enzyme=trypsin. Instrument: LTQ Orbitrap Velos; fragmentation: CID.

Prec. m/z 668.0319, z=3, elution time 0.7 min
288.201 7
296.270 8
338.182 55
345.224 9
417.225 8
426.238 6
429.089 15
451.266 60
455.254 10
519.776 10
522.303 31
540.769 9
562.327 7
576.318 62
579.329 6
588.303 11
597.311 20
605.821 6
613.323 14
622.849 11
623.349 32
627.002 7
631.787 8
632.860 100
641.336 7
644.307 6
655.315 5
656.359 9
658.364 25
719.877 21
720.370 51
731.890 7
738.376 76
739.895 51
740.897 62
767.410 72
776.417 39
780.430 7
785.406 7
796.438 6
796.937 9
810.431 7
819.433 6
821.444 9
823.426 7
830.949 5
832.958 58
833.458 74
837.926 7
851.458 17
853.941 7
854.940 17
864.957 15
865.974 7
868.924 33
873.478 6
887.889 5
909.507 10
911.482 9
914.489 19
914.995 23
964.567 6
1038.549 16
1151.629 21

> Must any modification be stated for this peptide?
No modification to report.

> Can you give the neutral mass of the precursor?
By the relation M = (m/z − 1.00728) × 3, M is 2001.074 Da.

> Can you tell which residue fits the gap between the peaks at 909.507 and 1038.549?
The peaks are 129.042 apart, matching glutamate (E) with residue mass 129.043.

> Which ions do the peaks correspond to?
ion	m/z
y2	338.182
y3	451.266
y4	522.303
y5	623.349
y6	738.376
y7	851.458
y7^2	426.238
b8	810.431
b9	909.507
b10	1038.549
b11	1151.629
y6-18	720.370
y7-18	833.458
y7-18^2	417.225
y14-18^2	821.444
y15-18^2	864.957
y16-18^2	914.489
y16-17^2	914.995

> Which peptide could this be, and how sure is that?
VGVSPEQLVEILDTALYR
How sure: 99%